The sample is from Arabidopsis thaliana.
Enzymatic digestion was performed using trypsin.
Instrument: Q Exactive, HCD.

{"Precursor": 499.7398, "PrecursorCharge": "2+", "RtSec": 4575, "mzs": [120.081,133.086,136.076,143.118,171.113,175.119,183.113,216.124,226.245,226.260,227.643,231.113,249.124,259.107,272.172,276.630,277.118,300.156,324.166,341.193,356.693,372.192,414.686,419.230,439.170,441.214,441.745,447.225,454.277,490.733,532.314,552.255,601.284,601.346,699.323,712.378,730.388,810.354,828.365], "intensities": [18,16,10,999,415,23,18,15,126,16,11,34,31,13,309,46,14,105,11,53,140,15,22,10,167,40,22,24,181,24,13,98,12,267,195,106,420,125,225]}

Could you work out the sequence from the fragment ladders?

Precursor neutral mass is 997.465 Da (m/z 499.7398, charge state 2+).

For the y series, read from the C-terminus and start from water plus a proton (19.018):
y1 175.119: +156.101 = R
y2 272.172: +97.053 = P
y3 439.170: +166.998 = S(+79.97)
y4 552.255: +113.085 = L/I
y5 699.323: +147.068 = F
y6 828.365: +129.042 = E
What remains between the final y ion and the whole peptide (MH+)? 170.11 = a gap that fits A + V, or G + L/I (order open)

b ladder, read from the N-terminal end, beginning with a proton (1.007):
b2 171.113: +170.106 = a gap that fits A + V, or G + L/I (order open)
b3 300.156: +129.043 = E
b4 447.225: +147.069 = F

These singly charged ions give only part of the sequence: [170.106]EFLS[+79.9663]PR. Mass does not tell L from I, so L stands for either.

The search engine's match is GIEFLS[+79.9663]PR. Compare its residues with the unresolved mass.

170.106 Da is GI, whose residues add up to 170.106.
The whole peptide comes to 997.463 Da, against 997.465 measured.

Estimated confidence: confident, 99%
Annotation: y1 at 175.119 | y2 at 272.172 | y3 at 439.170 | y4 at 552.255 | y4²⁺ at 276.630 | y5 at 699.323 | y6 at 828.365 | y6²⁺ at 414.686 | b2 at 171.113 | b3 at 300.156 | b4 at 447.225 | y3-H3PO4 at 341.193 | y4-H3PO4 at 454.277 | y4-H3PO4²⁺ at 227.643 | y5-H3PO4 at 601.346 | y6-H3PO4 at 730.388 | y6-H2O at 810.354 | a2 at 143.118 | a4 at 419.230 | prec-H2O²⁺ at 490.733 | EF-CO internal at 249.124 | EF-H2O internal at 259.107 | EF internal at 277.118 | Imm-F at 120.081